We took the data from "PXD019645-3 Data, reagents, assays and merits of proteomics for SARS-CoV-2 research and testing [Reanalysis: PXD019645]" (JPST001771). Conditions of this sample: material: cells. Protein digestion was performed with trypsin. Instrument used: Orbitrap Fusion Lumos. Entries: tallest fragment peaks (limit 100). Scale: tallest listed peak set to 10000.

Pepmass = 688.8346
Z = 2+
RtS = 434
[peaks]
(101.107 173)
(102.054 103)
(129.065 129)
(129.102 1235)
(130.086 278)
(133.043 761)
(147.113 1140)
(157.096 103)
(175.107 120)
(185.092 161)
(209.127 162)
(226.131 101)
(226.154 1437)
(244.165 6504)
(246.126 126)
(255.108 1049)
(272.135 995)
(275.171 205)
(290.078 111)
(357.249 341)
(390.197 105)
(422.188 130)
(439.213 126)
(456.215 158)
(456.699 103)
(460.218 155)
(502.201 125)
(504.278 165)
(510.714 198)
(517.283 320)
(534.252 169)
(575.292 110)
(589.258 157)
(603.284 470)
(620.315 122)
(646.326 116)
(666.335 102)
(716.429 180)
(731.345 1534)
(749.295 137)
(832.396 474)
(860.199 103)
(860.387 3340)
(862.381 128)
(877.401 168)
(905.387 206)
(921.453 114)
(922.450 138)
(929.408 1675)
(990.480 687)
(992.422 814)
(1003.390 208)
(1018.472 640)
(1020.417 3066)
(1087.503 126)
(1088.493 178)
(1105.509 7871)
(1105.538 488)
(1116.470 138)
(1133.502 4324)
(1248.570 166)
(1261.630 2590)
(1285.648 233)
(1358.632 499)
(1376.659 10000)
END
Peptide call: DRPSFQEC[Carbamidomethyl]LPK
P(correct): 99%
Formula: C59H93N17O19S
Calculated mass: 1375.6554 Da
Matched intensity: 88%
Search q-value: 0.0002
Order not fixed by the main ion series: P3-S4
Annotation: 147.113 = y1, 244.165 = y2, 357.249 = y3, 517.283 = y4, 646.326 = y5, 921.453 = y7, 1105.538 = y9, 1261.630 = y10, 272.135 = b2, 456.215 = b4, 603.284 = b5, 731.345 = b6, 860.387 = b7, 1020.417 = b8, 510.714 = b8^2, 1133.502 = b9, 129.102 = y1-H2O, 130.086 = y1-NH3, 226.154 = y2-H2O, 255.108 = b2-NH3, 422.188 = b7-NH3^2, 1003.390 = b8-NH3, 502.201 = b8-NH3^2, 1116.470 = b9-NH3, 575.292 = a5, 832.396 = a7, 992.422 = a8, 1105.509 = a9, 1376.659 = p, 157.096 = internal-PS-CO, 185.092 = internal-PS, 290.078 = internal-EC[Carbamidomethyl], 460.218 = internal-PSFQ, 589.258 = internal-PSFQE, 749.295 = internal-PSFQEC[Carbamidomethyl], 101.107 = K immonium, 102.054 = E immonium, 133.043 = C(cam) immonium